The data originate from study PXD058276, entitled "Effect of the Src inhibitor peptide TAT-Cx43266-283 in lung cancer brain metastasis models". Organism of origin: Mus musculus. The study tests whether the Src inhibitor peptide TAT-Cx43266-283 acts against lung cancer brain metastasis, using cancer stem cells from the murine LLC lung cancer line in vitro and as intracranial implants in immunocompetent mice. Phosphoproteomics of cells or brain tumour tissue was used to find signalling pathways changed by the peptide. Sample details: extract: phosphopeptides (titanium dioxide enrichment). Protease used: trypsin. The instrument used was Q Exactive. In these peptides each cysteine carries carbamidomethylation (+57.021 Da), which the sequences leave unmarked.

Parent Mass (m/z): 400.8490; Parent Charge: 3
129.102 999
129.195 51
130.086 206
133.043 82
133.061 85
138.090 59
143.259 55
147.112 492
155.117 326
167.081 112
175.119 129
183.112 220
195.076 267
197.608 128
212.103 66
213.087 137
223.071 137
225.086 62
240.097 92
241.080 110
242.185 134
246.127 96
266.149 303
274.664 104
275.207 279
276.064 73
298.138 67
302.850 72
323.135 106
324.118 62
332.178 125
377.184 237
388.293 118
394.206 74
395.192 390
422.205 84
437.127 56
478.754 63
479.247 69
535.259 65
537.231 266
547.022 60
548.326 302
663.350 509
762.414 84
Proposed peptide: QET[+79.9663]VDCLKK
Confidence in the match: 99%
Runners-up: n/a
Mods: phosphorylation on T3; Calculated mass: 1199.5257 Da; Error: -0.5 ppm; Share of listed intensity explained: 50%; Backbone bonds with an ion: 6 of 8; Order taken from the database: Q1-T3
Peak annotations: 129.10 y1-H2O, 130.09 y1-NH3, 133.04 imm. C(cam), 147.11 y1, 240.10 b2-H2O, 241.08 b2-NH3, 266.15 y4-NH3^2+, 274.66 y4^2+, 275.21 y2, 332.18 y5^2+, 388.29 y3, 548.33 y4, 663.35 y5, 762.41 y6